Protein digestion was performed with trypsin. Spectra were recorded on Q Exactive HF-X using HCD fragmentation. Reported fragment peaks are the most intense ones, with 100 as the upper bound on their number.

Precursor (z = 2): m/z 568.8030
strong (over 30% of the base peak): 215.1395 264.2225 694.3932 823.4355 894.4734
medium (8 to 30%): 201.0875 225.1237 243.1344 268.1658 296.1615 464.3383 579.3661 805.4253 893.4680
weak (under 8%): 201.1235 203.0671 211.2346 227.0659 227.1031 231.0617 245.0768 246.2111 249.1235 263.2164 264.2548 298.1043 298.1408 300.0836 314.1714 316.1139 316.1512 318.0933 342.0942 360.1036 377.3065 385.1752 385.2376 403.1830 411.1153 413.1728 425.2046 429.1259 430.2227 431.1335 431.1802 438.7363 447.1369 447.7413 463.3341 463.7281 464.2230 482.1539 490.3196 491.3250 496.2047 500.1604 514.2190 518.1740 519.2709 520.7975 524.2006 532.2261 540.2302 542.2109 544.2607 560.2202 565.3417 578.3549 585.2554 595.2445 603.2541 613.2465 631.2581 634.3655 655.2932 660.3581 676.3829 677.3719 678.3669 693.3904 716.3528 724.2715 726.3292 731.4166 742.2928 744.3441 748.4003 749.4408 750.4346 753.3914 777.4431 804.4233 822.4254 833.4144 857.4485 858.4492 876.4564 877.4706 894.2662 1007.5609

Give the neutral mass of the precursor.
Applying (m/z − 1.00728) × 2 yields 1135.591 Da.

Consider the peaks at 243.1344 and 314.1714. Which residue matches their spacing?
The match is alanine (A): gap 71.0370, residue mass 71.0371.

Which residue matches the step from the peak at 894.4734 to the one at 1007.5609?
The residue mass of leucine or isoleucine (L/I) is 113.0841, which matches the gap of 113.0875.

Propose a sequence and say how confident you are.
ELAEDDSILK[Label:2H(4)] (very high)

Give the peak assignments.
mz,ion
215.1395,a2
894.4734,y8
694.3932,y6
823.4355,y7
264.2225,y2
201.0875,internal-AE
805.4253,y7-H2O
243.1344,b2
579.3661,y5
464.3383,y4
225.1237,b2-H2O
296.1615,b3-H2O
318.0933,internal-DDS
377.3065,y3
876.4564,y8-H2O
316.1139,internal-AED
431.1802,internal-DDSI
246.2111,y2-H2O
300.0836,internal-DDS-H2O
201.1235,internal-SI
298.1408,internal-DSI-H2O
316.1512,internal-DSI
447.1369,internal-EDDS
314.1714,b3
360.1036,internal-EDD
425.2046,b4-H2O
342.0942,internal-EDD-H2O
245.0768,internal-ED
1007.5609,y9
438.7363,y8-H2O 2+
742.2928,b7-H2O
227.0659,internal-ED-H2O
231.0617,internal-DD
298.1043,internal-AED-H2O
676.3829,y6-H2O
447.7413,y8 2+
677.3719,y6-NH3
203.0671,internal-DS
540.2302,b5-H2O

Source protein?
ATP synthase F(0) complex subunit e, mitochondrial (ATP5ME, P56385), residues 60 to 69.

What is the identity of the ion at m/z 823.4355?
The annotation at m/z 823.4355 is y7, which stands for the last 7 residues (EDDSILK), charge 1+.

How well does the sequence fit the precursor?
theoretical_mz=568.8028; error=+0.4 ppm.